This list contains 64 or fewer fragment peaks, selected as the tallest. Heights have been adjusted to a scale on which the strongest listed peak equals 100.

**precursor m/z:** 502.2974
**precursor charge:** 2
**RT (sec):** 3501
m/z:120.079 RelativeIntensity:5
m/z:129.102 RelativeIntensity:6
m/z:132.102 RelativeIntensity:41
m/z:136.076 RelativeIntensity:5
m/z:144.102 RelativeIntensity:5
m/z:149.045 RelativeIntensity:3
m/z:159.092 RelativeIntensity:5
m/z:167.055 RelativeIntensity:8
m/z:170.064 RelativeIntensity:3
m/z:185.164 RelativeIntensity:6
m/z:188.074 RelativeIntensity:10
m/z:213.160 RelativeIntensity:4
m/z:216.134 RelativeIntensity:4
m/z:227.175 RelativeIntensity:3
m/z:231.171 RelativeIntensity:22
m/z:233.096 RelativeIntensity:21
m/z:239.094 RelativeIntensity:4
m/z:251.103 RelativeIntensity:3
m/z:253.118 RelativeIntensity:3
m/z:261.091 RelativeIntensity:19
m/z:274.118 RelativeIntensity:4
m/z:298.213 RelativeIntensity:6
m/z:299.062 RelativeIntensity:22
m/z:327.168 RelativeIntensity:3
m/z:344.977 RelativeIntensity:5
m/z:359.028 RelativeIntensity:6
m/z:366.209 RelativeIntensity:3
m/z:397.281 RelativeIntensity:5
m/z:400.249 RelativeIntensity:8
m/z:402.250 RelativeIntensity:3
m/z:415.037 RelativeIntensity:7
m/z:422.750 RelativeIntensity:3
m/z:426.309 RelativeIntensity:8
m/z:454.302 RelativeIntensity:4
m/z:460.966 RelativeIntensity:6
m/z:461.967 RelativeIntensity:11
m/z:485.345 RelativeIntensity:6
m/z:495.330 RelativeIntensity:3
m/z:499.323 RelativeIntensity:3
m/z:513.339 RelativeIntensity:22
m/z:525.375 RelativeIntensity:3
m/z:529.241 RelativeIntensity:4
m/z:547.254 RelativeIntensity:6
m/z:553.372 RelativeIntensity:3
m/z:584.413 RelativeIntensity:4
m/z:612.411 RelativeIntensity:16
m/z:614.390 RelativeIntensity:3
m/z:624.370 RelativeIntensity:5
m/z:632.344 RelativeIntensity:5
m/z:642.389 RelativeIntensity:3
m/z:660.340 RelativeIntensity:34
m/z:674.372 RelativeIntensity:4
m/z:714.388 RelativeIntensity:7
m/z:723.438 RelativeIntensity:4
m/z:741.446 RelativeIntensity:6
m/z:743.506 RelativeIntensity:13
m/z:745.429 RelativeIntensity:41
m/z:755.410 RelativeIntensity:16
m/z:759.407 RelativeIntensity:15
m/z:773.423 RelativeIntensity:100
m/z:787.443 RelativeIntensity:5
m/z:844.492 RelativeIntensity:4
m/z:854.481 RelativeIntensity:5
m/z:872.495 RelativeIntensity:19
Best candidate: MESKALLVL (secure, 99%)
Modifications: none
Molecular formula: C45H82N10O13S
Monoisotopic mass: 1002.5784 Da
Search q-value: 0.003
Protein match: Lipoprotein lipase (LPL, P06858)
Protein positions: 1-9
Species: Homo sapiens
Neutral mass: 1002.580 Da
Fragment annotation: b7 (773.423), a7 (745.429), y1 (132.102), b6 (660.340), y2 (231.171), a2 (233.096), b8 (872.495), b2 (261.091), b7-H2O (755.410), y7 (743.506), internal KALL (426.309), b5 (547.254), internal ALL (298.213), internal ALLV (397.281), b8-H2O (854.481), a6 (632.344), internal SK (216.134), b5-H2O (529.241), y2-H2O (213.160), a8 (844.492), internal LL (227.175)

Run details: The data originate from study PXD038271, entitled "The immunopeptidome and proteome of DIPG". The sample was prepared from Homo sapiens. No protease was added before measurement.